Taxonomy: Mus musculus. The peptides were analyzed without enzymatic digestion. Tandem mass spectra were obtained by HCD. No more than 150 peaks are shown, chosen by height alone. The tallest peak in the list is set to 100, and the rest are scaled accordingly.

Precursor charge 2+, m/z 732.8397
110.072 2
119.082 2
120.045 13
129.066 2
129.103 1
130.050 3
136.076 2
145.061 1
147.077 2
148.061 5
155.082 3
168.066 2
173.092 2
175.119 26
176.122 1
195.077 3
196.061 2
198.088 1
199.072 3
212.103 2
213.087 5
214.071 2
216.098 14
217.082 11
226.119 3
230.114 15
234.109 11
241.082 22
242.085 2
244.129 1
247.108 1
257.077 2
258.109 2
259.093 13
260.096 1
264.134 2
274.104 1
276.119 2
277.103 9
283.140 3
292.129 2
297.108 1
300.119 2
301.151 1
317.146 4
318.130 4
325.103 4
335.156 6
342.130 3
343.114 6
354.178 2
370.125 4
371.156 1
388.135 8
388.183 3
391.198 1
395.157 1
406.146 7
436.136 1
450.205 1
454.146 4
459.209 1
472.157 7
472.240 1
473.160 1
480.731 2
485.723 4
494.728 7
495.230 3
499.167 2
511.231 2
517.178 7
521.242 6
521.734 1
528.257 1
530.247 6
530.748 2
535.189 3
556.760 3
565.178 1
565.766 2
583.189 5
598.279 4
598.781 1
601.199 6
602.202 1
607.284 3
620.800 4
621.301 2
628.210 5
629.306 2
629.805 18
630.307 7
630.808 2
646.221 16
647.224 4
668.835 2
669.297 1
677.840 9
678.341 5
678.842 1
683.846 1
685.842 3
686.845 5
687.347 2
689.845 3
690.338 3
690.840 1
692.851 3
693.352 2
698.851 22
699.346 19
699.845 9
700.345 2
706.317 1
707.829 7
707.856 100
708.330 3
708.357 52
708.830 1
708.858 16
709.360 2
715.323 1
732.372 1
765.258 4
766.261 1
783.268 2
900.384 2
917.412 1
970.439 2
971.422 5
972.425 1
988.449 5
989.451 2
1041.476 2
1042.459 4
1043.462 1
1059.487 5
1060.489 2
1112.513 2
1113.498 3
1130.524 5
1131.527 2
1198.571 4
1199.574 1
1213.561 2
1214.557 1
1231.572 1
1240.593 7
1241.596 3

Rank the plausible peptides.
QYVHTGSSGAAATQS
Match confidence: 0.99
Close rivals: none

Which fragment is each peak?
immonium H = 110.072; immonium Y = 136.076; y2-H2O = 216.098; y2-NH3 = 217.082; AAT-H2O internal = 226.119; y2 = 234.109; AAT internal = 244.129; a2 = 264.134; ATQ-H2O internal = 283.140; b2 = 292.129; ATQ internal = 301.151; y3-H2O = 317.146; y3-NH3 = 318.130; y3 = 335.156; y4-H2O = 388.183; b3 = 391.198; b9-H2O^2 = 450.205; b9^2 = 459.209; b10-H2O^2 = 485.723; b10^2 = 494.728; b10^2 M+1 = 495.230; b4-NH3 = 511.231; b11-H2O^2 = 521.242; b11-NH3^2 = 521.734; b4 = 528.257; b11^2 = 530.247; b11^2 M+1 = 530.748; b12-H2O^2 = 556.760; b12^2 = 565.766; b13-H2O^2 = 607.284; b5 = 629.306; b6-NH3 = 669.297; b9-NH3 = 900.384; b9 = 917.412; b10-H2O = 970.439; b10-NH3 = 971.422; b10-NH3 M+1 = 972.425; b10 = 988.449; b10 M+1 = 989.451; b11-H2O = 1041.476; b11-NH3 = 1042.459; b11-NH3 M+1 = 1043.462; b11 = 1059.487; b11 M+1 = 1060.489; b12-H2O = 1112.513; b12-NH3 = 1113.498; b12 = 1130.524; b12 M+1 = 1131.527; b13-H2O = 1213.561; b13-H2O M+1 = 1214.557; b13 = 1231.572

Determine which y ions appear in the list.
y2 and y3.